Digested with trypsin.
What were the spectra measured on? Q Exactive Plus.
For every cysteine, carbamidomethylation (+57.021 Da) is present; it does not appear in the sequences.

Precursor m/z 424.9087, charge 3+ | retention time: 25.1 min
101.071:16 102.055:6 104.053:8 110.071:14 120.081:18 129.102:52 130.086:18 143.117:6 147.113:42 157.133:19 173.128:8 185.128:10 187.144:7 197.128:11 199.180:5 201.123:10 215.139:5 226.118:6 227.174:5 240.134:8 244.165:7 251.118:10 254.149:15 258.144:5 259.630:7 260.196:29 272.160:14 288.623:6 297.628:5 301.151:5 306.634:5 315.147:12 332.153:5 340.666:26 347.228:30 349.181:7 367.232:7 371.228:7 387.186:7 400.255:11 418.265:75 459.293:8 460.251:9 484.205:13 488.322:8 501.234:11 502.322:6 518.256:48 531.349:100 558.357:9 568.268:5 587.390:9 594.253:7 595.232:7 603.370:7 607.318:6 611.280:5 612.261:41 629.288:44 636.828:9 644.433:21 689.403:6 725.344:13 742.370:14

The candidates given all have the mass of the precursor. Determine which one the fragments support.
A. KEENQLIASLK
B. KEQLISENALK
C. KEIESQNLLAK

(A)
Ion types: b and y; matched: 13 for A, 3 for B and 4 for C.

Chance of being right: 0.99
Labelled peaks:
Q immonium 101.071
E immonium 102.055
y1-H2O 129.102
y1-NH3 130.086
y1 147.113
internal-IA-CO 157.133
internal-IA 185.128
internal-LI-CO 199.180
y4-NH3++ 201.123
internal-LI 227.174
b2-H2O 240.134
b4++ 251.118
internal-IAS-H2O 254.149
b2 258.144
y2 260.196
internal-IAS 272.160
b5-NH3++ 306.634
b5++ 315.147
y3 347.228
b3 387.186
y4-H2O 400.255
y4 418.265
b4-NH3 484.205
b4 501.234
y5 531.349
b5-H2O 611.280
b5-NH3 612.261
b5 629.288
y6 644.433
b6-NH3 725.344
b6 742.370